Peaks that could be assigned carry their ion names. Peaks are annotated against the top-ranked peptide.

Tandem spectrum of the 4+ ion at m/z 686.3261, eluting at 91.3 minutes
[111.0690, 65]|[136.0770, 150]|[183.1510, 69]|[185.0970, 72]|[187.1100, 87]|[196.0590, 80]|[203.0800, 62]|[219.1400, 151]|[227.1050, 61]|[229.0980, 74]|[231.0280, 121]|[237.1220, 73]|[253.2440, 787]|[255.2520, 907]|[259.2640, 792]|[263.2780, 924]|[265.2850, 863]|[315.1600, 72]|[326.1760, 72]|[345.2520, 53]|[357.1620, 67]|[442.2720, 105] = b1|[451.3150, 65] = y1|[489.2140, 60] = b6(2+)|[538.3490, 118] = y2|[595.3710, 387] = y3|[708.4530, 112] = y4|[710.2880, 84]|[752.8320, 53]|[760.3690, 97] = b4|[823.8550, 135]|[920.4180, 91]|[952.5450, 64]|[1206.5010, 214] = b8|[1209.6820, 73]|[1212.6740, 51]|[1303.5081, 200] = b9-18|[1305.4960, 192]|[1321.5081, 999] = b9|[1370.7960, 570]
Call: (+304.21)-HTGC(+57.02)C(+57.02)GDNDPIDVC(+57.02)EIGSK(+304.21) (99%)
PTMs: a TMTpro tag on the N-terminus, carbamidomethylation on C4, carbamidomethylation on C5, carbamidomethylation on C14 and a TMTpro tag on K19 | Formula: C99[13C]14H182N28[15N]4O40S3 | Precursor mass error: +1.8 ppm | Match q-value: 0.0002 | Residues whose order the peaks leave open: T2-C4, C5-G6, D7-N8, P10-E15

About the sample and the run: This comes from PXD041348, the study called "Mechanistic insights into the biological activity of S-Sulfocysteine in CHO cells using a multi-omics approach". organism=Cricetulus griseus. Conditions of this sample: run type: fraction series; strain: CHO-K1 GS; material: cells; extract: tryptic peptides, high pH reversed-phase fraction; fraction: fraction 2. The sample was digested using trypsin. Source instrument: timsTOF Pro.